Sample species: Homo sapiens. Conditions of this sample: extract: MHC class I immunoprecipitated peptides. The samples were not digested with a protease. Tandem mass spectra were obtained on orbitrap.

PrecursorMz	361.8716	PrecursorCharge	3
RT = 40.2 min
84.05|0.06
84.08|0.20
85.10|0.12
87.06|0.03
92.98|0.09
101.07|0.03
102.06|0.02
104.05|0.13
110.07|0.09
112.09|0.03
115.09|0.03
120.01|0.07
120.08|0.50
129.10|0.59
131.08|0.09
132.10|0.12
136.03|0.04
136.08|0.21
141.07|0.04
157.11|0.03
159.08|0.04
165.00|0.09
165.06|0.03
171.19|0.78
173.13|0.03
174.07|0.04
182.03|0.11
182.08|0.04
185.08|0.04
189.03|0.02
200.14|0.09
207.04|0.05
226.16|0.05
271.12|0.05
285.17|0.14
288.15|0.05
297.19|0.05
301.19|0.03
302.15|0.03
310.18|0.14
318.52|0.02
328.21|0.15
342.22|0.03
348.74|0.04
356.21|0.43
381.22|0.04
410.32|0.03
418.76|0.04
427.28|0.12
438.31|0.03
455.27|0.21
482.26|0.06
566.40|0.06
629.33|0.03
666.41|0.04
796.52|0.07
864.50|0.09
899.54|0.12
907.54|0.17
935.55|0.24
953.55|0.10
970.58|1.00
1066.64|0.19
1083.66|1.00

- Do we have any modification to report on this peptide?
  No, there is none to report.

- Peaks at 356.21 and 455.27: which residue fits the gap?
  Between the peaks lies a gap of 99.06, matching valine (V), for which the residue mass is 99.07.

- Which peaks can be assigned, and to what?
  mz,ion
120.08,F immonium
356.21,b3
136.08,Y immonium
455.27,b4
84.08,K-NH3 immonium
328.21,a3
310.18,y2
285.17,b2
427.28,a4
84.05,Q-NH3 immonium
482.26,y4
182.08,y1
381.22,y3
629.33,y5
101.07,Q immonium
301.19,internal TAK
112.09,R-NH3 immonium

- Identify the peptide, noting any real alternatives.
  1) RQAVFTAKY, firm

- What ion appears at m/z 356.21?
  Ion b3 is the peak at m/z 356.21: the first 3 residues (RQA), charge 1+.

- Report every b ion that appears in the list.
  b2, b3 and b4.